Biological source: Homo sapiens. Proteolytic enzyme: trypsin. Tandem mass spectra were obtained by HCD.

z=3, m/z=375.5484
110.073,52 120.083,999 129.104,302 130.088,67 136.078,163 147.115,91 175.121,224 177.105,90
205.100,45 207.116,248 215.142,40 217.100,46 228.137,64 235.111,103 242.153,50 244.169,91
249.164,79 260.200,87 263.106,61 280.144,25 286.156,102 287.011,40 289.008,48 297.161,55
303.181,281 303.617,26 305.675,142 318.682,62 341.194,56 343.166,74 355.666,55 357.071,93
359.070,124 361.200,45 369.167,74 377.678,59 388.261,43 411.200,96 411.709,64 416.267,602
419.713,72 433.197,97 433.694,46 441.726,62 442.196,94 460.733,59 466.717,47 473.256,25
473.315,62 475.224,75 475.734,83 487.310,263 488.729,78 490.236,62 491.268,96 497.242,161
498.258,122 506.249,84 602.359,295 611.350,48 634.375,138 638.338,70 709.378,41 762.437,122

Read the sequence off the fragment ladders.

For the precursor at m/z 375.5484 in charge state 3+, the neutral mass is 1123.623 Da.

From a start of water plus a proton (19.018), the y ions read from the C-terminal end:
y1 175.121: +156.103 = R
y2 303.181: +128.060 = Q
y3 416.267: +113.086 = L/I
y4 487.310: +71.043 = A
y5 634.375: +147.065 = F
y6 762.437: +128.062 = Q
From: last y ion; to: whole peptide (MH+); difference: 362.19 = a gap, left open

b ions: N-terminus first, starting mass one proton (1.007):
b2 235.111: +234.104 = a gap (could be A + Y, or F + S, or H + P, in either order)
b4 491.268: +256.157 = a gap (could be K + Q, in either order)
b5 638.338: +147.070 = F
b6 709.378: +71.040 = A
From the end of the b ladder to the whole peptide (MH+, less water): 397.24 = a gap, left open

Given the precursor mass, the b ion at 235.111 and the y ion at 762.437 break bonds that are 128.09 apart: K

Combined: [234.104]KQFALQR. These steps give only the mass of each gap. Mass does not tell L from I, so L stands for either.

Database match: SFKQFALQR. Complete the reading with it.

234.104 Da is SF, whose residues add up to 234.100.
The whole peptide comes to 1123.614 Da, against 1123.623 measured.

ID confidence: near certain
Explained peaks:
120.083  Imm-F
175.121  y1
207.116  a2
217.100  b2-H2O
235.111  b2
242.153  int. LQ
286.156  y2-NH3
303.181  y2
416.267  y3
473.256  b4-H2O
487.310  y4
491.268  b4
634.375  y5
638.338  b5
709.378  b6
762.437  y6